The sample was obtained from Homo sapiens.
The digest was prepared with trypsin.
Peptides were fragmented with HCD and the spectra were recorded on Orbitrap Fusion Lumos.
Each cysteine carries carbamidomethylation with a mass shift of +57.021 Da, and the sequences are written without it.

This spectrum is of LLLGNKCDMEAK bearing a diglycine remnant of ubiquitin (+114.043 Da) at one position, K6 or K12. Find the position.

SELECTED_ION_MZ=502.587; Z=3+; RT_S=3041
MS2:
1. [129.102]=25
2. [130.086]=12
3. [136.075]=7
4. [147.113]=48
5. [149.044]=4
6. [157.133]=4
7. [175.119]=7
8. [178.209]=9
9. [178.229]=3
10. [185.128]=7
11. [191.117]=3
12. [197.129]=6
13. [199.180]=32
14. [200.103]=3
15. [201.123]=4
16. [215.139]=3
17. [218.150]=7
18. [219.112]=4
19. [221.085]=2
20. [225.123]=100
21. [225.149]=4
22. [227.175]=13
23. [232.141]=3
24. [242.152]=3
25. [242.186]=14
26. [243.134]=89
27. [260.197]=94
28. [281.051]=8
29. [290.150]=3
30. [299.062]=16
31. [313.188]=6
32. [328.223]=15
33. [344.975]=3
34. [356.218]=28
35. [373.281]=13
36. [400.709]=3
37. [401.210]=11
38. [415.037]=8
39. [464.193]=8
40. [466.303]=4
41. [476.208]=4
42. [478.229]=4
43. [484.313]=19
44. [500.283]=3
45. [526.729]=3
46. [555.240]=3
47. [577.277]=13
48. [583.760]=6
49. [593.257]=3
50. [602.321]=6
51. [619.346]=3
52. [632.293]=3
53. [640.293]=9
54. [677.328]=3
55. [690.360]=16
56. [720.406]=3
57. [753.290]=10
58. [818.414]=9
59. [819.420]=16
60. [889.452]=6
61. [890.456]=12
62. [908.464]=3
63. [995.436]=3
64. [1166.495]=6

Modified at K6: LLLGNK[GG]CDMEAK. When tested against y1 at 147.113, y2 at 218.150 and y6 at 753.290, the placement at K6 holds and the placement at K12 does not.

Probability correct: 0.99
Explained peaks: 129.102: y1-H2O, 130.086: y1-NH3, 147.113: y1, 199.180: a2, 201.123: y2-NH3, 218.150: y2, 227.175: b2, 478.229: y4, 555.240: y8^2, 593.257: y5, 640.293: y10^2, 753.290: y6, 995.436: y7, 1166.495: y9